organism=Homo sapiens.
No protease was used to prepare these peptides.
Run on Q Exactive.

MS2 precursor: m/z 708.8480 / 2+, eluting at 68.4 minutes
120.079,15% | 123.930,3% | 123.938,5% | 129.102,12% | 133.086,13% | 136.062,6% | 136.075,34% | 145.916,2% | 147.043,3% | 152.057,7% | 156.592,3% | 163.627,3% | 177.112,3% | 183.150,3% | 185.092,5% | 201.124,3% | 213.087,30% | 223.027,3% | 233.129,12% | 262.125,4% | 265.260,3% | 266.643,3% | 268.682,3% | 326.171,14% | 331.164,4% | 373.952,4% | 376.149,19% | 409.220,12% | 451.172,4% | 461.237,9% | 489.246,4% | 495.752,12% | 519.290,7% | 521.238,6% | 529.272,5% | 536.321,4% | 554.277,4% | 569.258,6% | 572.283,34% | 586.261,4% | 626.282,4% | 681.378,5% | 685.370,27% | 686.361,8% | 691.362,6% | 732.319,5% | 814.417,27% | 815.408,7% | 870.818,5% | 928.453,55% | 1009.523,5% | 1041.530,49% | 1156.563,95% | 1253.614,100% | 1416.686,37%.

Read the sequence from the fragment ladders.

The uncharged mass of the precursor at m/z 708.8480 (2+) is 1415.681 Da.

Start at 19.018 (water plus a proton) and follow the y series from the C-terminus:
y(n) 409.220: +390.202 = a gap of unknown composition
y(n) 572.283: +163.063 = Y
y(n) 685.370: +113.087 = L/I
y(n) 814.417: +129.047 = E
y(n) 928.453: +114.036 = N
y(n) 1041.530: +113.077 = L/I
y(n) 1156.563: +115.033 = D
y(n) 1253.614: +97.051 = P
Subtracting the last y ion from MH+: 163.07 = Y

b ions read from the N-terminal end; the starting point is a proton (1.007):
b(n) 376.149: +375.142 = a gap of unknown composition
b(n) 732.319: +356.170 = a gap of unknown composition

Result: YPDLNELY[390.202], incomplete where a mass is shown. Each L may be isoleucine.

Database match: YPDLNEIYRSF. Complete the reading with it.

390.202 Da is RSF, whose residues add up to 390.202.
Calculated mass 1415.672 Da; observed 1415.681 Da.

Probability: 99%
What each peak is: immonium F at 120.08 | immonium Y at 136.08 | internal PD-CO at 185.09 | internal PD at 213.09 | a2 at 233.13 | internal PDL at 326.17 | b3 at 376.15 | y3 at 409.22 | y4-H2O at 554.28 | internal PDLNE at 569.26 | y4 at 572.28 | y5 at 685.37 | b6 at 732.32 | y6 at 814.42 | y7 at 928.45 | y8 at 1041.53 | y9 at 1156.56 | y10 at 1253.61 | prec at 1416.69